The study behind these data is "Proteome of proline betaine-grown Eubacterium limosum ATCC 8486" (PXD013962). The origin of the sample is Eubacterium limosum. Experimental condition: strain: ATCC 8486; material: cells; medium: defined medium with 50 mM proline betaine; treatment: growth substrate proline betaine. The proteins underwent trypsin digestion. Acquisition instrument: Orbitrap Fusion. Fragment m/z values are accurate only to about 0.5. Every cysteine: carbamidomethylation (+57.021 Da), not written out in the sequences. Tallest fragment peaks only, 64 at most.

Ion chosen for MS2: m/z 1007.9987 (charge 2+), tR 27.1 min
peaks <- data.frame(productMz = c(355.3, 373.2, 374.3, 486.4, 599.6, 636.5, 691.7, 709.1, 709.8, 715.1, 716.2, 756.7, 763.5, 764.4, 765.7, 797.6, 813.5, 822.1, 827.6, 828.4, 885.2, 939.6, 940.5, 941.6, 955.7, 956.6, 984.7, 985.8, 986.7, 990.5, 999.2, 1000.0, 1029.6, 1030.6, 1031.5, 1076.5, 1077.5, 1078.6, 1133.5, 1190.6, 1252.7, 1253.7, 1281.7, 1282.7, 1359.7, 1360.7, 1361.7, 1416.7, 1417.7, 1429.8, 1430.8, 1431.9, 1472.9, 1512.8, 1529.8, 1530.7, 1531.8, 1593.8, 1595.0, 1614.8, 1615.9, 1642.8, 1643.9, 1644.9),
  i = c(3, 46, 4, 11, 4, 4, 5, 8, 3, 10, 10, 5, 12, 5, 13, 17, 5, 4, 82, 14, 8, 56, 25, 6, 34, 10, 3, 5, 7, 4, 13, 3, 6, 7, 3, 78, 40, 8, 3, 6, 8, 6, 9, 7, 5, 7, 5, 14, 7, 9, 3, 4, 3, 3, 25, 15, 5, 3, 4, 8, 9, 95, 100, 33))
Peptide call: VFDGMGRPTDGGPEIIPEK 99%
PTMs: none
Residues the ladder does not order: V1-F2, G4-R7, P8-D10, P13-E14, P17-K19
Annotated peaks:
m/z 355.3: y3-H2O
m/z 373.2: y3
m/z 374.3: y3 iso1
m/z 486.4: y4
m/z 599.6: y5
m/z 709.1: b14++
m/z 763.5: b7
m/z 764.4: b7 iso1
m/z 765.7: b15++
m/z 827.6: y16++
m/z 885.2: y17++
m/z 939.6: y9
m/z 940.5: y9 iso1
m/z 999.2: precursor-H2O++
m/z 1076.5: b10
m/z 1077.5: b10 iso1
m/z 1133.5: b11
m/z 1190.6: b12
m/z 1252.7: y12
m/z 1253.7: y12 iso1
m/z 1416.7: b14
m/z 1417.7: b14 iso1
m/z 1512.8: b15-NH3
m/z 1529.8: b15
m/z 1530.7: b15 iso1
m/z 1614.8: a16
m/z 1642.8: b16
m/z 1643.9: b16 iso1